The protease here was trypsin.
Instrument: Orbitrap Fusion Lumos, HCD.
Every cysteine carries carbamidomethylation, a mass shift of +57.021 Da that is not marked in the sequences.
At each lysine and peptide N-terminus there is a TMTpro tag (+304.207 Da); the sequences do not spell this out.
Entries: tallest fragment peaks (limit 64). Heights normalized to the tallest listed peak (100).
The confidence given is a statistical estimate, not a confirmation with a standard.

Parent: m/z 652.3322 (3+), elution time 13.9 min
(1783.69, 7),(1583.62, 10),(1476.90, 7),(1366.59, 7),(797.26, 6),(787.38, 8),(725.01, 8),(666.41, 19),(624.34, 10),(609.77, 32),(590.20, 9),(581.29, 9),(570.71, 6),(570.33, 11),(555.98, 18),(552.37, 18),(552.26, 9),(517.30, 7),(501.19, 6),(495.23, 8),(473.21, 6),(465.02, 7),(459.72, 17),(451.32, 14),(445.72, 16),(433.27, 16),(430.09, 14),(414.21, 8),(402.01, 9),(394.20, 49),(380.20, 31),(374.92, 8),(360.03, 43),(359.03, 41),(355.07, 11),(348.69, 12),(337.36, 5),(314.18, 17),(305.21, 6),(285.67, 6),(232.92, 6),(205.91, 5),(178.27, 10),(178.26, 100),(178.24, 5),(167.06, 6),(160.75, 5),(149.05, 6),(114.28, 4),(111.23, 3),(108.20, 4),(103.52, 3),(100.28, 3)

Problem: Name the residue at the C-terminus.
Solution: K, that is, lysine.

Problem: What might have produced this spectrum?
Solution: QHGCMANDANTK (99%)

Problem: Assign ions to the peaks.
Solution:
- 285.67: b2++
- 305.21: whole tag
- 314.18: b3++
- 394.20: b4++
- 433.27: b1
- 451.32: y1
- 459.72: b5++
- 495.23: b6++
- 552.26: b7++
- 552.37: y2
- 570.33: b2
- 609.77: b8++
- 666.41: y3
- 787.38: b4